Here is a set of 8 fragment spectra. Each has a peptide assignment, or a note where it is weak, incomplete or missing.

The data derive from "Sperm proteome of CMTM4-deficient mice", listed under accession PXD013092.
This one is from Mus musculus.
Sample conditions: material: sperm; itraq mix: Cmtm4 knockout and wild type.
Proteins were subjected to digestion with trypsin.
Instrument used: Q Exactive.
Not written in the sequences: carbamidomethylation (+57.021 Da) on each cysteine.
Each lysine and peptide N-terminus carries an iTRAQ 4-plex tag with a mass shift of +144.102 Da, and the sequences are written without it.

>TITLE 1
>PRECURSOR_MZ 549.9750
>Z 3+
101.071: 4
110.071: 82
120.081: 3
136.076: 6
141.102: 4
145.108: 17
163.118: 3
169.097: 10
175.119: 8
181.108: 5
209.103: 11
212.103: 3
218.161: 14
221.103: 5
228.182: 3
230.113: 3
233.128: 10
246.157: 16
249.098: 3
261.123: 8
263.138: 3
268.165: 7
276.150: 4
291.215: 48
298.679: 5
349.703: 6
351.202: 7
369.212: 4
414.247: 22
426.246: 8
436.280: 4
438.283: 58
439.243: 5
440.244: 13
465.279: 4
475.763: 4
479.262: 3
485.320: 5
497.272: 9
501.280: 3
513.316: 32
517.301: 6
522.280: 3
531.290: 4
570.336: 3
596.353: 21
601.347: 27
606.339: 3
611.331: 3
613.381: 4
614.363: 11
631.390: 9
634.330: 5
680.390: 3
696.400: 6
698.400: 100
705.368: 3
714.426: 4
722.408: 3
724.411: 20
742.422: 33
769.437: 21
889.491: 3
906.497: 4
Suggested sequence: TPAVTQHAPYFK
How sure: 99%
Other possibilities: none in contention
Monoisotopic mass: 1646.9024 Da; Bond coverage: 10 of 11; Observed mass: 1646.903 Da; Specificity: one end was not made by the enzyme
Ion assignments: 698.400 y4, 110.071 imm(H), 438.283 y2, 291.215 y1, 742.422 b6, 513.316 b4, 601.347 y3, 414.247 b3, 596.353 b5-18, 769.437 y5, 724.411 b6-18, 145.108 tag ion, 246.157 b1, 218.161 a1, 440.244 b7^2, 614.363 b5, 209.103 HA internal, 233.128 PY-28 internal, 169.097 PA internal, 497.272 PAVTQ internal, 261.123 PY internal, 268.165 PAV internal, 349.703 y4^2, 136.076 imm(Y), 181.108 HA-28 internal, 634.330 PAVTQH internal, 485.320 a4, 714.426 a6, 906.497 y6, 101.071 imm(Q), 141.102 PA-28 internal, 369.212 PAVT internal, 475.763 b8^2, 120.081 imm(F), 680.390 y4-18, 230.113 TQ internal, 212.103 TQ-18 internal

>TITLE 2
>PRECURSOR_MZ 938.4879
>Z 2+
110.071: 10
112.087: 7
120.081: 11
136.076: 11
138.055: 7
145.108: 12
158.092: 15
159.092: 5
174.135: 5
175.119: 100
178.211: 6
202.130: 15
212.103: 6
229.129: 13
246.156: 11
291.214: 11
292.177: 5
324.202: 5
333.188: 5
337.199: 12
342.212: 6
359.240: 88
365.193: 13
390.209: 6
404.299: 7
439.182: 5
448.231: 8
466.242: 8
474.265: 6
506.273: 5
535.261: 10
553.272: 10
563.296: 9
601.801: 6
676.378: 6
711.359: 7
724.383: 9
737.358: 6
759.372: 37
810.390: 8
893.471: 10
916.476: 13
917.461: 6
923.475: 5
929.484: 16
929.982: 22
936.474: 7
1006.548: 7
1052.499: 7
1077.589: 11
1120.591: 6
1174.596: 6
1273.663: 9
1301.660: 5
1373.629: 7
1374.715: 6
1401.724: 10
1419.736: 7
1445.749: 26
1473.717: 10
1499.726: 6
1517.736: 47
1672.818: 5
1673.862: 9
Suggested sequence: unassigned
Observed mass: 1874.961 Da

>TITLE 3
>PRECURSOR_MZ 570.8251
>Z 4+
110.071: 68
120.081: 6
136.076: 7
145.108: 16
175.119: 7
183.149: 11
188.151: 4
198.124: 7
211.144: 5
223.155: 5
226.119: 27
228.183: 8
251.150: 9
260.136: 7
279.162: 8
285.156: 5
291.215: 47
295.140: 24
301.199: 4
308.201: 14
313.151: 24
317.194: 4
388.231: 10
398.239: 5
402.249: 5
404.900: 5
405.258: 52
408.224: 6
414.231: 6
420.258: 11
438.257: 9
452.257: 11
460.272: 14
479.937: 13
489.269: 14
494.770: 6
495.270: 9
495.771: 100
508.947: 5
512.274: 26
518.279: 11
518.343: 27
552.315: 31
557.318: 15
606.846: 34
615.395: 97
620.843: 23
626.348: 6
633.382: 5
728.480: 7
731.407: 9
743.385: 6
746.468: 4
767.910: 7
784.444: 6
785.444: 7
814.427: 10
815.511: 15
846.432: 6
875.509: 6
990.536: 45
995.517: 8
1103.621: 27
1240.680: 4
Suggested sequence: DTKLEDLHPQSLPLNK
How sure: 99%
Other possibilities: none in contention
Monoisotopic mass: 2279.2851 Da; Bond coverage: 13 of 15; From protein: Lymphocyte antigen 6 complex locus protein G5c (Ly6g5c, Q8K1T5); Protein positions: 42-57; Observed mass: 2279.271 Da; Specificity: one end was not made by the enzyme
Ion assignments: 495.771 b6^2, 615.395 y4, 110.071 imm(H), 405.258 y2, 291.215 y1, 990.536 b6, 552.315 b7^2, 518.343 y3, 1103.621 b7, 226.119 PQ internal, 295.140 PQS-18 internal, 313.151 PQS internal, 620.843 b8^2, 145.108 tag ion, 815.511 y6, 489.269 b10^3, 308.201 y4^2, 183.149 LP-28 internal, 518.279 b11^3, 388.231 y2-17, 438.257 b5^2, 251.150 LH internal, 198.124 PQ-28 internal, 260.136 b1, 728.480 y5, 875.509 b5, 414.231 b8^3, 633.382 b3, 223.155 LH-28 internal, 211.144 LP internal, 746.468 b4, 317.194 b3^2, 1240.680 b8

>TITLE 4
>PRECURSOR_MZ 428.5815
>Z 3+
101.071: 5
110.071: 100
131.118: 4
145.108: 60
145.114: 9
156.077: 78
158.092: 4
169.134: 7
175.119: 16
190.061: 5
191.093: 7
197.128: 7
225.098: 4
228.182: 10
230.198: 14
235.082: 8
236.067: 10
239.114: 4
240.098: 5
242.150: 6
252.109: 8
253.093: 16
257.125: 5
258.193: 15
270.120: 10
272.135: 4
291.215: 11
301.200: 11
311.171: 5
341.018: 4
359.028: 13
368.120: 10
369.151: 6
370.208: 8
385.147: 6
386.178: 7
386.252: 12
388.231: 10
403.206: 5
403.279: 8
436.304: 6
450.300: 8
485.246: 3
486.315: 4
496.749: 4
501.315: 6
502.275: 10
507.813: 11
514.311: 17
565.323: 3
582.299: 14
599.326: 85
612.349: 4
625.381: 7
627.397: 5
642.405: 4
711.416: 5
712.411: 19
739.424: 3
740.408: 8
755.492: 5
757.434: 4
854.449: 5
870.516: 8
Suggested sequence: IQQLKN(deam)NH
How sure: 99%
Other possibilities: none in contention
Monoisotopic mass: 1282.7237 Da; Bond coverage: 7 of 7; From protein: ATPase inhibitor, mitochondrial (Atp5if1, O35143); Protein positions: 99-106; Observed mass: 1282.723 Da
Ion assignments: 110.071 imm(H), 156.077 y1, 145.108 tag ion, 514.311 b3, 253.093 y2-17, 258.193 b1, 230.198 a1, 386.252 b2, 507.813 b6^2, 502.275 KN(deam)N internal, 270.120 y2, 368.120 y3-17, 450.300 b5^2, 370.208 QQL internal, 252.109 y2-18, 385.147 y3, 501.315 LKN(deam) internal, 101.071 imm(Q), 627.397 b4, 486.315 a3, 642.405 QQLK internal

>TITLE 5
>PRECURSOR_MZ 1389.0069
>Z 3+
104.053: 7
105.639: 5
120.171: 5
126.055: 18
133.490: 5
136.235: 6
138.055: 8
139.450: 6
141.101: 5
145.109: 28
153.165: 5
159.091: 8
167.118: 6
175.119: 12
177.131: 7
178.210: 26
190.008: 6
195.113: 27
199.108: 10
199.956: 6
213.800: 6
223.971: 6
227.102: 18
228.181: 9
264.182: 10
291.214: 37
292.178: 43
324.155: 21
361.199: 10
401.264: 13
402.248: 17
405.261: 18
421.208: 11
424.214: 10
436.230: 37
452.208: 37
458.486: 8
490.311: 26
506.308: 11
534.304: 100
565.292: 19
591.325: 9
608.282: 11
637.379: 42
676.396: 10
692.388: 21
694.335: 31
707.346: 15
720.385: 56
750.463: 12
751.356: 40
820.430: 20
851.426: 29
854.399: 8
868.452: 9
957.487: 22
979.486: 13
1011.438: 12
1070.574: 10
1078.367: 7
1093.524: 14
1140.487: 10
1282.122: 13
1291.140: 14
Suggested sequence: FIEWMQNPEAPPPPEPTWEEQQTSVLHLVGDNFR as its M+2 isotope
How sure: 80%
Other possibilities: none in contention
Observed mass: 4163.999 Da (M+2 peak)
Ion assignments: 534.304 b3, 720.385 b4, 292.178 b1, 436.230 y3, 851.426 b5, 145.109 tag ion, 957.487 y8, 692.388 a4, 324.155 PPE internal, 820.430 y7, 405.261 b2, 707.346 y6, 1093.524 b7, 979.486 b6, 175.119 y1, 421.208 PPPE internal, 506.308 a3, 608.282 y5, 1070.574 y9, 264.182 a1, 159.091 imm(W), 104.053 imm(M)

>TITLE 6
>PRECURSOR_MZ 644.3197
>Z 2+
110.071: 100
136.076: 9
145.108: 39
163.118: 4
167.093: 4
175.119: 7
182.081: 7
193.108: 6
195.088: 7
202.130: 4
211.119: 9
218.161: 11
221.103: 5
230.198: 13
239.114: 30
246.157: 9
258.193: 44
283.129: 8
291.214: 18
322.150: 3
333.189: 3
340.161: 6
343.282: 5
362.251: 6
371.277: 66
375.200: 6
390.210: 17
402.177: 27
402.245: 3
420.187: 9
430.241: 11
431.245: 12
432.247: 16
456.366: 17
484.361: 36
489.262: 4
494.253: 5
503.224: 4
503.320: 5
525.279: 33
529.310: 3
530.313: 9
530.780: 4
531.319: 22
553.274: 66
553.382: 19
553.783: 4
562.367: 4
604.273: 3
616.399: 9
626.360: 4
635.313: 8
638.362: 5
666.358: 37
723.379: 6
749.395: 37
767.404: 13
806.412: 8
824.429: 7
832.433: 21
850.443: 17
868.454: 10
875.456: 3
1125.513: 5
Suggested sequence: TSGYLTTHTY
How sure: 99%
Other possibilities: none in contention
Monoisotopic mass: 1286.6265 Da; Bond coverage: 9 of 9; Observed mass: 1286.625 Da; Specificity: one end was not made by the enzyme
Ion assignments: 110.071 imm(H), 553.274 b4, 145.108 tag ion, 666.358 b5, 749.395 b6-18, 525.279 a4, 239.114 TH internal, 402.177 y3-18, 850.443 b7-18, 390.210 b3, 767.404 b6, 218.161 a1, 868.454 b7, 246.157 b1, 211.119 TH-28 internal, 420.187 y3, 136.076 imm(Y), 283.129 y2, 635.313 precursor-18^2, 182.081 y1, 340.161 TTH internal, 638.362 a5, 221.103 TH-18 internal, 494.253 b8-18^2, 503.224 y4-18, 553.783 b9^2, 333.189 b2, 322.150 TTH-18 internal, 604.273 y5-18

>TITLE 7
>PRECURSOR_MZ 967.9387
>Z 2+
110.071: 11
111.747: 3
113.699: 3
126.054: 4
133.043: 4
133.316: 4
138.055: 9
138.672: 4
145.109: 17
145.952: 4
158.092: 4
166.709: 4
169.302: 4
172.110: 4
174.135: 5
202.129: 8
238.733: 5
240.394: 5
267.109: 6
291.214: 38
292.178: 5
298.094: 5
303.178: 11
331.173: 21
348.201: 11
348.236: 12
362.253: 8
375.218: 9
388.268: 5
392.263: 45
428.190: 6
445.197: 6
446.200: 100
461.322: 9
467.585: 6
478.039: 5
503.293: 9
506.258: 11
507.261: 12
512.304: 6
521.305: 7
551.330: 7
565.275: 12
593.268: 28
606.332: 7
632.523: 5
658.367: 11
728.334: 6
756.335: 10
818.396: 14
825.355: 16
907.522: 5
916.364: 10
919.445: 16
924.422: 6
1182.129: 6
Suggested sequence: GEDFYCVTCHETK as its M+1 isotope
How sure: 99%
Other possibilities: none in contention
Monoisotopic mass: 1932.8590 Da; Bond coverage: 12 of 12; From protein: Four and a half LIM domains protein 1 (Fhl1, P97447); Protein positions: 145-157; Observed mass: 1933.863 Da (M+1 peak)
Ion assignments: 446.200 b3, 392.263 y2, 291.214 y1, 593.268 b4, 331.173 b2, 145.109 tag ion, 919.445 y6, 818.396 y5, 565.275 a4, 658.367 y4, 303.178 a2, 110.071 imm(H), 756.335 b5, 916.364 b6, 503.293 y3-18, 202.129 b1, 521.305 y3, 428.190 b3-18, 728.334 a5, 267.109 HE internal, 174.135 a1, 133.043 imm(C(cam))

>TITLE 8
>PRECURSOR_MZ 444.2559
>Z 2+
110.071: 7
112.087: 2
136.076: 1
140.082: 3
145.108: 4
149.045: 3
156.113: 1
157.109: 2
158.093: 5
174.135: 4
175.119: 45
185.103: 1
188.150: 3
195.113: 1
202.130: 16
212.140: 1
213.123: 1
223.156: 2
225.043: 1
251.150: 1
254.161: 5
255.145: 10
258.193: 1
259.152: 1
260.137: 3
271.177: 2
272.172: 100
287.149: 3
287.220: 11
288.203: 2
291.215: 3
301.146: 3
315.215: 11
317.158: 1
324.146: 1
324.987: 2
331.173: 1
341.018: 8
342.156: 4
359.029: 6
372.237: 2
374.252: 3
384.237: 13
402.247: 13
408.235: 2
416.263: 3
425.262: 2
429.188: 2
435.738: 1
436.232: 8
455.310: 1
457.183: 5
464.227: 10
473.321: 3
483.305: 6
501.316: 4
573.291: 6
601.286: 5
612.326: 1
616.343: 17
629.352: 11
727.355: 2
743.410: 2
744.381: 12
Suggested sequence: GISVDPR
How sure: 98%
Other possibilities: none in contention
Monoisotopic mass: 886.4994 Da; Bond coverage: 6 of 6; From protein: Large ribosomal subunit protein eL13 (Rpl13, P47963); Protein positions: 95-101; Observed mass: 886.497 Da; Specificity: one end was not made by the enzyme
Ion assignments: 272.172 y2, 175.119 y1, 616.343 b5, 202.130 b1, 384.237 b3-18, 402.247 b3, 315.215 b2, 287.220 a2, 255.145 y2-17, 483.305 b4-18, 158.093 y1-17, 254.161 y2-18, 145.108 tag ion, 174.135 a1, 501.316 b4, 473.321 a4, 374.252 a3, 112.087 imm(R-17), 157.109 y1-18